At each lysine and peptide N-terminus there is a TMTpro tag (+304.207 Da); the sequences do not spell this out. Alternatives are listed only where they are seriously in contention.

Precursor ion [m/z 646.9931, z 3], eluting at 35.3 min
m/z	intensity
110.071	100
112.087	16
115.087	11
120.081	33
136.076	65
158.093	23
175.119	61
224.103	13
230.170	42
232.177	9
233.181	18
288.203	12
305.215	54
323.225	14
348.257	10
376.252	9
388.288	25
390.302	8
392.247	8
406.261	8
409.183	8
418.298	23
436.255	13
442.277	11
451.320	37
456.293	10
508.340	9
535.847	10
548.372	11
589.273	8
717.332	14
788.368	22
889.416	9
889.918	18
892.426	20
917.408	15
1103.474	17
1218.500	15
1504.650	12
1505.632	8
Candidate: IFRDGEEAGAYD(-h2o)GPR
Estimated probability: 0.85
PTMs: dehydration on D12
Elemental formula: C79[13C]7H128N22[15N]2O27
Theoretical neutral mass: 1937.9556 Da
Precursor error: +0.9 ppm
Cleavages seen: 8 of 14
Source protein: Protein disulfide-isomerase A3 (PDIA3, P30101)
Location: 105-119
Protein's organism: Homo sapiens
Neutral mass: 1937.957 Da
Residues the ladder does not order: F2-R3, G5-E6, G9-A10, Y11-P14
Matched peaks:
175.119,y1
589.273,y5
717.332,y7
788.368,y8
917.408,y9
1103.474,y11
1218.500,y12
418.298,b1
158.093,y1-NH3
409.183,y4-NH3
1504.650,y14-NH3
390.302,a1
112.087,Imm-R-NH3
120.081,Imm-F
136.076,Imm-Y
305.215,tag ion

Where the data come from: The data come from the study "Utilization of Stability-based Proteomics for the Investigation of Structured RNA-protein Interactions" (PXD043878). The sample is from Homo sapiens. Sample conditions: strain: LNCaP; material: nuclear lysate. The proteins had been digested by trypsin. Setup: Orbitrap Exploris 480, HCD.